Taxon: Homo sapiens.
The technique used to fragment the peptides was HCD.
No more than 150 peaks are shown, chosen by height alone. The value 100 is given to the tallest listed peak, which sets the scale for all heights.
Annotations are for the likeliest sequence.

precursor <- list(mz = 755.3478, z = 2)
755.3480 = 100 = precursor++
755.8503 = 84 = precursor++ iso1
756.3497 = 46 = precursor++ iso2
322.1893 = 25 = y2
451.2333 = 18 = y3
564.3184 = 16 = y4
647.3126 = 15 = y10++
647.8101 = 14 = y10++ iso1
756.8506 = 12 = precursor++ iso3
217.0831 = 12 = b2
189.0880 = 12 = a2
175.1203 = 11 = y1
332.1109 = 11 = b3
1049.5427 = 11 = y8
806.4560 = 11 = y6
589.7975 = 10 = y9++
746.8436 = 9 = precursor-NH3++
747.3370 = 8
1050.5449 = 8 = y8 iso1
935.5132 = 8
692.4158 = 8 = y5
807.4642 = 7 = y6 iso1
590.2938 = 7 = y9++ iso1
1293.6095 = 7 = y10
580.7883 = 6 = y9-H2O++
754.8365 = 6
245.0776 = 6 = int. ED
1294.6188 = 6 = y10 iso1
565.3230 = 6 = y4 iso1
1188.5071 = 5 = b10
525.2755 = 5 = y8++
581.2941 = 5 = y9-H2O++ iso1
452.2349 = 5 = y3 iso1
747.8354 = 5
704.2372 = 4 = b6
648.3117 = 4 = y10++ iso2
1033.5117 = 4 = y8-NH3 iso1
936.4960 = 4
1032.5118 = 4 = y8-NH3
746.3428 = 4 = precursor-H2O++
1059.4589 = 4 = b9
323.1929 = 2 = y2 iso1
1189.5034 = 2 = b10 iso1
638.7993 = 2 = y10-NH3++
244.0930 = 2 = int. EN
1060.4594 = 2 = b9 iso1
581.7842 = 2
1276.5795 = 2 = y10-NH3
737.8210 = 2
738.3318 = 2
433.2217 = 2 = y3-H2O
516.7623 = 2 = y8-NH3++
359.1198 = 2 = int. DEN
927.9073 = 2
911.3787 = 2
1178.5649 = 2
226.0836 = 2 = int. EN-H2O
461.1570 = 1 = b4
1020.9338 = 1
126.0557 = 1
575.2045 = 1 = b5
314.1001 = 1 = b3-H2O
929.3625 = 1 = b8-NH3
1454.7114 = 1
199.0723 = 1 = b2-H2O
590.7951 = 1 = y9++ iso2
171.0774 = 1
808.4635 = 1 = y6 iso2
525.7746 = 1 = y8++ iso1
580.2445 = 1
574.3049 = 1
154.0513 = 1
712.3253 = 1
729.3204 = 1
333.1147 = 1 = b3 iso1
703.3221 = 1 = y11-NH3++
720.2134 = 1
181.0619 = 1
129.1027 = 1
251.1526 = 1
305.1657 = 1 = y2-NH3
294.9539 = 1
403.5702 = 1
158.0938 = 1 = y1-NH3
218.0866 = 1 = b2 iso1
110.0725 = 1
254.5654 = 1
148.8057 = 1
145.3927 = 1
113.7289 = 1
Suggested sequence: SEDENENKIEFR
Reliability: 0.99
Alternatives: none close
Chemical formula: C62H96N18O26
Theoretical neutral mass: 1508.6743 Da
Precursor mass error: +4.5 ppm
Bond coverage: 10 of 11
Source protein: BTB/POZ domain-containing protein KCTD3 (KCTD3, Q9Y597)
Location: 743-754
Neutral mass: 1508.681 Da
Order taken from the database: S1-E2